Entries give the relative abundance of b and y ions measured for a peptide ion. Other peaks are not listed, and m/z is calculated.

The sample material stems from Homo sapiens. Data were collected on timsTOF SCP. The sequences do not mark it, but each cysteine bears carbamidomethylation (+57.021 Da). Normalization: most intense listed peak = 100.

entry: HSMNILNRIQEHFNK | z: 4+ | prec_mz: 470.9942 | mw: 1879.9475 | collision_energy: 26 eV
261.156 [66] "y2"
356.139 [61] "b3"
408.224 [69] "y3"
470.182 [94] "b4"
483.751 [100] "b8++"
545.283 [97] "y4"
583.266 [77] "b5"
593.310 [53] "y9++"
604.322 [68] "b10++"
649.852 [51] "y10++"
802.384 [25] "y6"
915.468 [35] "y7"

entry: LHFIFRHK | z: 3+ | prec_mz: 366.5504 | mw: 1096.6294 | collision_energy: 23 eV
251.150 [38] "b2"
284.172 [27] "y2"
350.716 [46] "y5++"
398.219 [26] "b3"
424.250 [35] "y6++"
440.273 [22] "y3"
492.780 [43] "y7++"
511.303 [43] "b4"
587.341 [100] "y4"
700.425 [28] "y5"
814.472 [14] "b6"
847.494 [40] "y6"

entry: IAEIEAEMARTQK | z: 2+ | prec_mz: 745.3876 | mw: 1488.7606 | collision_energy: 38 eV
314.171 [65] "b3"
376.219 [29] "y3"
427.255 [100] "b4"
532.320 [48] "y4"
556.298 [39] "b5"
734.398 [47] "y6"
863.440 [42] "y7"
887.418 [34] "b8"
934.477 [31] "y8"
1063.520 [49] "y9"
1176.604 [14] "y10"
1376.684 [14] "y12"

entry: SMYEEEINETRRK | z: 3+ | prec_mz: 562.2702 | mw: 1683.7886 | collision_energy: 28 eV
219.080 [10] "b2"
280.685 [18] "y4++"
303.214 [9] "y2"
382.143 [15] "b3"
458.770 [19] "y7++"
523.291 [19] "y8++"
587.812 [9] "y9++"
652.334 [29] "y10++"
733.865 [100] "y11++"

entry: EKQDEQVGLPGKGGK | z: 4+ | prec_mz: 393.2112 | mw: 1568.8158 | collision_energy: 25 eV
261.156 [22] "y3"
272.166 [57] "y6++"
389.251 [37] "y4"
446.272 [44] "y5"
501.230 [48] "b4"
543.325 [100] "y6"
630.273 [26] "b5"
656.409 [38] "y7"
713.430 [23] "y8"

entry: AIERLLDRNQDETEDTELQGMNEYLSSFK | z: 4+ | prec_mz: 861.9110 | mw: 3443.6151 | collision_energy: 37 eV
294.181 [63] "y2"
468.245 [78] "y4"
581.329 [28] "y5"
652.303 [100] "y11++"
727.373 [84] "b12++"
744.393 [56] "y6"
773.366 [22] "y13++"
777.897 [52] "b13++"
842.418 [53] "b14++"
873.435 [71] "y7"
899.932 [84] "b15++"
950.456 [78] "b16++"
987.478 [22] "y8"
1014.977 [38] "b17++"
1071.519 [53] "b18++"
1135.548 [6] "b19++"
1175.540 [51] "y10"
1303.599 [30] "y11"

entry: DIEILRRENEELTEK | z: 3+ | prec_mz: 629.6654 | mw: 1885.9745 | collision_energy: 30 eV
358.161 [78] "b3"
377.203 [28] "y3"
634.833 [58] "b10++"
699.355 [100] "b11++"
755.897 [89] "b12++"
765.418 [86] "y12++"
806.420 [100] "b13++"
870.942 [80] "b14++"

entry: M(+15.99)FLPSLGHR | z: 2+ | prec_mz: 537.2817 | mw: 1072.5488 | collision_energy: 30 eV
295.111 [31] "b2"
312.178 [29] "y2"
369.199 [28] "y3"
408.195 [100] "b3"
569.315 [38] "y5"
666.368 [54] "y6"
779.452 [28] "y7"
926.521 [26] "y8"